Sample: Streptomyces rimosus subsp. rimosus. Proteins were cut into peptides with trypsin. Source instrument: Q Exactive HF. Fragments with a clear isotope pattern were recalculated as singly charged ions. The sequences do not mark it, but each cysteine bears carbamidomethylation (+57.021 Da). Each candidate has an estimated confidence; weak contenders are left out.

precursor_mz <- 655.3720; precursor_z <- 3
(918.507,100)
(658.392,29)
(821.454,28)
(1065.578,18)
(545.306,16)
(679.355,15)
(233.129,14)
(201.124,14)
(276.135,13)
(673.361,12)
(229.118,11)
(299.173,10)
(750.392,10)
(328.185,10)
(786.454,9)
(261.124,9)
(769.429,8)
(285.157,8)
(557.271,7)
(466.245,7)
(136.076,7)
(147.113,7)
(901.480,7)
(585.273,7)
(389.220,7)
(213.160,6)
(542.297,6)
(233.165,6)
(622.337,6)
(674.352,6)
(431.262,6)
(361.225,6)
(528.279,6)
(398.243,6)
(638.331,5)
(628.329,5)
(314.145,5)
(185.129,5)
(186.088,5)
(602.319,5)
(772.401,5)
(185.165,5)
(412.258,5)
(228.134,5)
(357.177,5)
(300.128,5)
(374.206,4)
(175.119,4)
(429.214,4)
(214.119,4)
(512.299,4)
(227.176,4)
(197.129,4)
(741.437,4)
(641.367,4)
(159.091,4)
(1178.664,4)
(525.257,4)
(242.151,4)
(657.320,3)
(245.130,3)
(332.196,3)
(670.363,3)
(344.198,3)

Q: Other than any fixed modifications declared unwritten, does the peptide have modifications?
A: None.

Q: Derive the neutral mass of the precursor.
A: That works out to 1963.094 Da: (m/z − 1.00728) × 3.

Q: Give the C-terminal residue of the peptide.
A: K = lysine.

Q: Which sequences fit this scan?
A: AGFIVNALLFPYLNNAVK - very strong, 99%

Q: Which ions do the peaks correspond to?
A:
m/z 136.076: immonium Y
m/z 147.113: y1
m/z 185.129: int(AL)
m/z 185.165: int(IV-CO)
m/z 186.088: int(NA)
m/z 213.160: int(IV)
m/z 214.119: int(VN)
m/z 227.176: int(LL)
m/z 228.134: int(LN)
m/z 233.129: int(PY-CO)
m/z 245.130: int(FP)
m/z 261.124: int(PY)
m/z 276.135: b3
m/z 285.157: int(VNA)
m/z 299.173: int(NAL)
m/z 361.225: a4
m/z 374.206: int(PYL)
m/z 389.220: b4
m/z 398.243: int(IVNA)
m/z 412.258: int(NALL)
m/z 431.262: y4
m/z 528.279: y5-NH3
m/z 545.306: y5
m/z 641.367: y6-NH3
m/z 658.392: y6
m/z 769.429: b8-NH3
m/z 786.454: b8
m/z 821.454: y7
m/z 901.480: y8-NH3
m/z 918.507: y8
m/z 1065.578: y9
m/z 1178.664: y10